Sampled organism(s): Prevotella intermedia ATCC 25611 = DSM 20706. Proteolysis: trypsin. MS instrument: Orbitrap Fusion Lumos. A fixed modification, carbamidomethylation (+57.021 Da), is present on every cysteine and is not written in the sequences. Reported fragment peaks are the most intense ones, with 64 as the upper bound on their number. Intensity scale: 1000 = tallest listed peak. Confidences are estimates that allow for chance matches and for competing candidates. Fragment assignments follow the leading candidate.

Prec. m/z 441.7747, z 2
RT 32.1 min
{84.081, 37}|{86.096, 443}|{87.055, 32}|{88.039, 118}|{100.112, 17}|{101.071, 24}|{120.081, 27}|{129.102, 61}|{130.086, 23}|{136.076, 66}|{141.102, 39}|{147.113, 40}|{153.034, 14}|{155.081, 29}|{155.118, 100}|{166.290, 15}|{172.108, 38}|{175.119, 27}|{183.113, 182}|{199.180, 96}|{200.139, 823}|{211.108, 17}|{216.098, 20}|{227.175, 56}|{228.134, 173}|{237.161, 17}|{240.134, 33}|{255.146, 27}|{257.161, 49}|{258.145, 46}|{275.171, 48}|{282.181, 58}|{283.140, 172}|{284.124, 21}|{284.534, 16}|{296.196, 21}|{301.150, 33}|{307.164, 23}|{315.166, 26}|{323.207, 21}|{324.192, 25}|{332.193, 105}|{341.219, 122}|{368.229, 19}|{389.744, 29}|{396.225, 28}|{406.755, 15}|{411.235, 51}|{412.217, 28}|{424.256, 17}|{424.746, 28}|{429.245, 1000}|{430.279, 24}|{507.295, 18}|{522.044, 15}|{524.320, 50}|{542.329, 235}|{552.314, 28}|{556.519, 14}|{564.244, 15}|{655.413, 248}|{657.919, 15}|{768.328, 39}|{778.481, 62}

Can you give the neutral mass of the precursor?
881.535 Da. Working: subtract the proton mass 1.00728 from the m/z, then multiply by 2.

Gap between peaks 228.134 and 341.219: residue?
Between the peaks lies a gap of 113.085, matching leucine or isoleucine (L/I), for which the residue mass is 113.084.

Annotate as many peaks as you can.
84.081,imm(K-NH3)
86.096,imm(L/I)
87.055,a1
101.071,imm(Q)
129.102,y1-H2O
130.086,y1-NH3
147.113,y1
155.081,internal-PG
199.180,internal-LL-CO
200.139,a2
211.108,b2-NH3
227.175,internal-LL
228.134,b2
257.161,y2-H2O
258.145,y2-NH3
275.171,y2
283.140,internal-PGQ
315.166,y3-NH3
323.207,b3-H2O
324.192,b3-NH3
332.193,y3
341.219,b3
396.225,internal-LPGQ
411.235,y4-H2O
412.217,y4-NH3
429.245,y4
542.329,y5
655.413,y6

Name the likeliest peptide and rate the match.
* NLLLPGQK	0.99

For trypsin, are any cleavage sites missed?
None were missed.

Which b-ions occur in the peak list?
b2 and b3.

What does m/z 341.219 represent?
m/z 341.219 is labelled b3, which refers to the first 3 residues (NLL), charge 1+.